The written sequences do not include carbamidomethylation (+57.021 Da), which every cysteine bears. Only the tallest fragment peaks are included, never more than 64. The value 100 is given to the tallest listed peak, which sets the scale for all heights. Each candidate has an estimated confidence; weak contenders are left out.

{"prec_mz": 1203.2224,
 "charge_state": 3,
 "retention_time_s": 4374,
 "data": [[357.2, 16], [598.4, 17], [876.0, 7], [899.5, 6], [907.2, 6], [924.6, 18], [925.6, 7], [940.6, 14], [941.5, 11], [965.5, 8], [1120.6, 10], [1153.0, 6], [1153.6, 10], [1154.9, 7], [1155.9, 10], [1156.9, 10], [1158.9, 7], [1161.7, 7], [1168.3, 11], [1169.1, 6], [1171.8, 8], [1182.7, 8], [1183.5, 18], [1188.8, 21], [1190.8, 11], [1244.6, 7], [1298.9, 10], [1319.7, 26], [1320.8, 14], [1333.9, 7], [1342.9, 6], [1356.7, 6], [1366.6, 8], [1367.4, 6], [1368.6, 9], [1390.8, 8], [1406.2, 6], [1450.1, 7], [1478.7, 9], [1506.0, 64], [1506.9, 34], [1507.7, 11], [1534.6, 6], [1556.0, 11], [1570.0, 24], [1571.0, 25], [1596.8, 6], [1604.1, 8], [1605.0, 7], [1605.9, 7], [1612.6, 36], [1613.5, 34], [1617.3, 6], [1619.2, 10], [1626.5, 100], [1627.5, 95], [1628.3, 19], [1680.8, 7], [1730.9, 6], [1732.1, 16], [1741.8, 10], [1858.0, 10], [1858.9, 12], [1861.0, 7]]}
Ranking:
  SLAAMYMRPPVTCYTDACEAPVAMWDGAIPLK, carrying a sodium ion in place of a proton (+21.982 Da) at an undetermined site (about even)
Neutral mass: 3606.645 Da
Explained peaks: 357.2 y3; 598.4 y6; 876.0 y16 2+; 899.5 y8; 924.6 b8; 925.6 b8 isotope; 1120.6 b19 2+; 1155.9 b20 2+; 1182.7 y11-H2O; 1342.9 y24 2+; 1368.6 y13; 1478.7 b13; 1506.0 b26 2+; 1534.6 b27 2+; 1570.0 b28 2+; 1617.3 b29-H2O 2+; 1626.5 b29 2+; 1858.0 b16; 1858.9 b16 isotope

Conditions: Sample: Trypanosoma brucei brucei TREU927. Experimental condition: strain: TREU927; material: affinity-purified mitoribosomal small subunit assembly intermediate. The proteins had been digested by trypsin. MS used: LTQ Orbitrap Elite. Low-resolution MS/MS; allow 0.5 m/z on fragment masses.